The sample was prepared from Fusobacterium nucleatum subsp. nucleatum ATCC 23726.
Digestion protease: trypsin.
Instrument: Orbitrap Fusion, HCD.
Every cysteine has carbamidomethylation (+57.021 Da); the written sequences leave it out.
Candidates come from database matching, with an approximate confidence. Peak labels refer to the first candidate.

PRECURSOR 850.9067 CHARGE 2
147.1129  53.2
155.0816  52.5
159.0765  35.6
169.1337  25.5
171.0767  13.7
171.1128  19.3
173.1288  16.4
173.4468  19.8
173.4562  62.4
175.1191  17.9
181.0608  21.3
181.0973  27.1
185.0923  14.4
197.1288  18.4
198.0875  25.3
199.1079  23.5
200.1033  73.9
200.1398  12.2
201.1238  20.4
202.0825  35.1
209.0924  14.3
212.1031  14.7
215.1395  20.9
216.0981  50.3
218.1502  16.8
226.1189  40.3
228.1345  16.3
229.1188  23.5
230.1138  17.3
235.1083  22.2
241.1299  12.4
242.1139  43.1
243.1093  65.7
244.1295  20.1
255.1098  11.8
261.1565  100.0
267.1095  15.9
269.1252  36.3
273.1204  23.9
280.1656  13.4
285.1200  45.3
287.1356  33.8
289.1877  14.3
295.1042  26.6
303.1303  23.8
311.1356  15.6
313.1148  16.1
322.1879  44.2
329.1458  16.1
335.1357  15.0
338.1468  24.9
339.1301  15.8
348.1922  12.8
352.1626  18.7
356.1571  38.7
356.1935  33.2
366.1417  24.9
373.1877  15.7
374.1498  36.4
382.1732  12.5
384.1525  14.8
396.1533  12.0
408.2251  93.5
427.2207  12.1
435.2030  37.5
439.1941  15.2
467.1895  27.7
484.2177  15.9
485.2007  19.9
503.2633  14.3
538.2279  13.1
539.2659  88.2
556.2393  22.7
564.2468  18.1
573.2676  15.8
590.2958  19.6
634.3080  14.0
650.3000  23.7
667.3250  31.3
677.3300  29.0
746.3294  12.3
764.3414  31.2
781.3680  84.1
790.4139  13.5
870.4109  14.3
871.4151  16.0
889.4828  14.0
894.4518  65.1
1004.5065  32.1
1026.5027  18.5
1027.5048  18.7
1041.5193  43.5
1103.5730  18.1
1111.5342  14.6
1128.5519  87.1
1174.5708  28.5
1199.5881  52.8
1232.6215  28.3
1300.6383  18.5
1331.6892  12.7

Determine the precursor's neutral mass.
Evaluating 2 × (m/z − 1.00728) gives 1699.799 Da.

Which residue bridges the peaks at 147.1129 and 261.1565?
The gap comes to 114.0436. The residue that fits is asparagine (N), residue mass 114.0429.

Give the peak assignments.
y1 +K = 147.1129 | y2 +N = 261.1565 | y3 +F = 408.2251 | y4 +M = 539.2659 | y5 +Q = 667.3250 | y6 +N = 781.3680 | y7 +L = 894.4518 | y8 +F = 1041.5193 | y9 +S = 1128.5519 | y10 +A = 1199.5881 | y11 +T = 1300.6383 | b3 +GAA = 200.1033 | b4 +S = 287.1356 | b7 +NTA = 573.2676 | y2-NH3 = 244.1295 | y5-NH3 = 650.3000 | y6-NH3 = 764.3414 | y9-NH3 = 1111.5342 | b4-H2O = 269.1252 | b5-NH3 = 384.1525 | b6-H2O = 484.2177 | b6-NH3 = 485.2007 | b7-NH3 = 556.2393 | int. AAS-H2O = 212.1031 | int. AAS = 230.1138 | int. ASN-H2O = 255.1098 | int. ASN = 273.1204 | int. SNT-H2O = 285.1200 | int. SNT = 303.1303 | int. SFL = 348.1922 | int. LNQ = 356.1935 | int. NQM = 374.1498 | int. FLNQ = 503.2633

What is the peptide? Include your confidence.
GAASNTASFLNQMFNK (very strong)
Likely also present: GNPTVEVDVILECGAK, charge 2, m/z 850.93; its peaks: y2 = 218.1502 | y4 = 435.2030 | y5 = 564.2468 | y6 = 677.3300 | y7 = 790.4139 | y8 = 889.4828 | y9 = 1004.5065 | y10 = 1103.5730 | y11 = 1232.6215 | y12 = 1331.6892